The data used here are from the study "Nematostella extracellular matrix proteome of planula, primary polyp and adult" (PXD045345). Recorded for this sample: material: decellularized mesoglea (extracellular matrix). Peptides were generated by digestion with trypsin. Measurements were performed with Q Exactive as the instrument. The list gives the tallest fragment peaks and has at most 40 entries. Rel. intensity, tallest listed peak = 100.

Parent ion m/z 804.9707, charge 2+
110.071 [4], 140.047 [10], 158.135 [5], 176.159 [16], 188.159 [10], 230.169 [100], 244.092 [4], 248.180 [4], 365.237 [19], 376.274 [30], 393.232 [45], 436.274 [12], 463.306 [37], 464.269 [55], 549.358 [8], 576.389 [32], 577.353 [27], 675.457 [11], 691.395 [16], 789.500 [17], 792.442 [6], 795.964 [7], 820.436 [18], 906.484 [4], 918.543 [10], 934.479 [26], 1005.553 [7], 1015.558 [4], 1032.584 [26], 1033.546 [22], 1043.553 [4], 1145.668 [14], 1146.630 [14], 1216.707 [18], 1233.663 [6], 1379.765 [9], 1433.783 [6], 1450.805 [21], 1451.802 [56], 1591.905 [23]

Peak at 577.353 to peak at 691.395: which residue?
Measured gap 114.042 versus residue mass 114.043: a match to asparagine (N).

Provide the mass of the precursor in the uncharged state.
It comes to 1607.927 Da, via (m/z − 1.00728) × 2.

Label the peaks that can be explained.
* 376.274 = y1
* 463.306 = y2
* 576.389 = y3
* 675.457 = y4
* 789.500 = y5
* 918.543 = y6
* 1032.584 = y7
* 1145.668 = y8
* 1216.707 = y9
* 393.232 = b1
* 464.269 = b2
* 577.353 = b3
* 691.395 = b4
* 820.436 = b5
* 934.479 = b6
* 1033.546 = b7
* 1146.630 = b8
* 1233.663 = b9
* 365.237 = a1
* 436.274 = a2
* 549.358 = a3
* 792.442 = a5
* 906.484 = a6
* 1005.553 = a7
* 795.964 = p-18^2
* 244.092 = int NE
* 230.169 = tag ion

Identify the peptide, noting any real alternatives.
[+229.1629]-YAINENVLSK[+229.1629]
Confidence: 99%

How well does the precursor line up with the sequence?
The theoretical m/z is 804.9717, which gives an error of -1.2 ppm.

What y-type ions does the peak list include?
y1, y2, y3, y4, y5, y6, y7, y8 and y9.

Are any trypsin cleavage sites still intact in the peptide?
No missed sites.